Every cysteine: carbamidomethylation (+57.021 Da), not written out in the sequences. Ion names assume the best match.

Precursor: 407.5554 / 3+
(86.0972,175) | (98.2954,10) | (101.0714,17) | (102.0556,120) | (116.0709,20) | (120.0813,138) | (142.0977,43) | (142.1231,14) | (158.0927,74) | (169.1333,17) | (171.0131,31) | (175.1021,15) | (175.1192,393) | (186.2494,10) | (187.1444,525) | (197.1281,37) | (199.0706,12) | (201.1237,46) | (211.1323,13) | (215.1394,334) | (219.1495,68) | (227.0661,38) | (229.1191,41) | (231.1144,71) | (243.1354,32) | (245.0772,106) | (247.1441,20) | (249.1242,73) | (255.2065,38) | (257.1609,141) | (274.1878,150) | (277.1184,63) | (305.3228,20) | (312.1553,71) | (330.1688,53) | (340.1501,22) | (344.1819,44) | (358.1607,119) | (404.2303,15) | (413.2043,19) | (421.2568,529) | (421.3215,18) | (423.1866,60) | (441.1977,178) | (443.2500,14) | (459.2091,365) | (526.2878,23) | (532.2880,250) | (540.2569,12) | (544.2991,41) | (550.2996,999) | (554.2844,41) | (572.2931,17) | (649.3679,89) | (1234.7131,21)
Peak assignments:
86.0972	Imm-L/I
102.0556	Imm-E
120.0813	Imm-F
158.0927	y1-NH3
175.1192	y1
187.1444	a2
197.1281	b2-H2O
201.1237	int. DL-CO
211.1323	y3 2+
215.1394	b2
219.1495	int. FV-CO
227.0661	int. ED-H2O
229.1191	int. DL
243.1354	int. IE
245.0772	int. ED
247.1441	int. FV
249.1242	int. EF-CO
257.1609	y2-NH3
274.1878	y2
277.1184	int. EF
340.1501	int. IED-H2O
344.1819	b3
358.1607	int. IED
404.2303	y3-NH3
421.2568	y3
441.1977	b4-H2O
459.2091	b4
532.2880	y4-H2O
544.2991	a5
550.2996	y4
554.2844	b5-H2O
572.2931	b5
649.3679	y5
Sequence: TIEDLVEFVR
ID confidence: confident, 99%
Lower-ranked matches: none
Theoretical neutral mass: 1219.6449 Da
Precursor error: -0.4 ppm
Matched intensity: 90%
Bonds covered: 8 of 9
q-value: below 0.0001
From protein: Protein disulfide-isomerase (BJF96_g7516, A0AA45AJ22)
Protein positions: 454-463
Organism: Verticillium dahliae
Neutral mass: 1219.644 Da

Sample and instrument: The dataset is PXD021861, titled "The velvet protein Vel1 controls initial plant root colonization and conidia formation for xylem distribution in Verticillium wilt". Sample: Verticillium dahliae JR2. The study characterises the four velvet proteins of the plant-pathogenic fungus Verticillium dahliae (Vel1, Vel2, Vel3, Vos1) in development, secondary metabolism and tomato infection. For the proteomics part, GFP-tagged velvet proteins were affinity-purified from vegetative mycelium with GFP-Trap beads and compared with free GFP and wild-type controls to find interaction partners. Experimental condition: strain: JR2; material: mycelium; medium: potato dextrose medium; time: 72 h growth; extract: GFP-Trap affinity pull-down. Protease for the digest: trypsin. These spectra were measured on Q Exactive HF. Processing: isotope clusters collapsed and converted to charge 1; other peaks left as measured.